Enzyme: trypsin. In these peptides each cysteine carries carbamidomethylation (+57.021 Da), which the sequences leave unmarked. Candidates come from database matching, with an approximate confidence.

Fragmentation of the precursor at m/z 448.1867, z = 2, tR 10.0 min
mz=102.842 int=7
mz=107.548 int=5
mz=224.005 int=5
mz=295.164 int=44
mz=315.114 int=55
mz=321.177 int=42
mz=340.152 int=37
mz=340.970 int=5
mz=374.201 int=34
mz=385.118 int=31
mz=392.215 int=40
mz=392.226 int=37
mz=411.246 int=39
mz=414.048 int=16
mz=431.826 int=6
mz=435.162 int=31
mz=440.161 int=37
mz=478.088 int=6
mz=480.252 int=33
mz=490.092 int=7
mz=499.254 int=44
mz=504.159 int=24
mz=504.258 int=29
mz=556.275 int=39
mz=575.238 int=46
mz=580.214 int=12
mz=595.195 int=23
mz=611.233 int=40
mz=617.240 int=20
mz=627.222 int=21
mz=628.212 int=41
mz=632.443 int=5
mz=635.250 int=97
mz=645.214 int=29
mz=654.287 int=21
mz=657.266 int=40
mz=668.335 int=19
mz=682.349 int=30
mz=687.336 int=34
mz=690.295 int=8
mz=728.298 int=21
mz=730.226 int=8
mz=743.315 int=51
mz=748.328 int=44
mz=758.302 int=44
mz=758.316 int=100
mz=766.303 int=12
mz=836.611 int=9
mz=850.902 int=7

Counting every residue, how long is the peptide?
Number of residues: 7.

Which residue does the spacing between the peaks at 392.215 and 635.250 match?
A residue mass of 243.030, that of tyrosine (Y) with phosphorylation, matches the observed gap of 243.035.

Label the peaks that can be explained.
635.250 -> y5; 748.328 -> y6; 321.177 -> y3; 392.215 -> y4; 440.161 -> b3-64; 374.201 -> y4-18; 504.159 -> b3; 617.240 -> y5-18

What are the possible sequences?
M(ox)IY(ph)ASSK (0.99)

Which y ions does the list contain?
y3, y4, y5 and y6.

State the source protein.
Cofilin-1 (CFL1, P23528), residues 115 to 121 (other genes whose proteins hold it: 2).

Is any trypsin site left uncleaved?
Zero missed sites.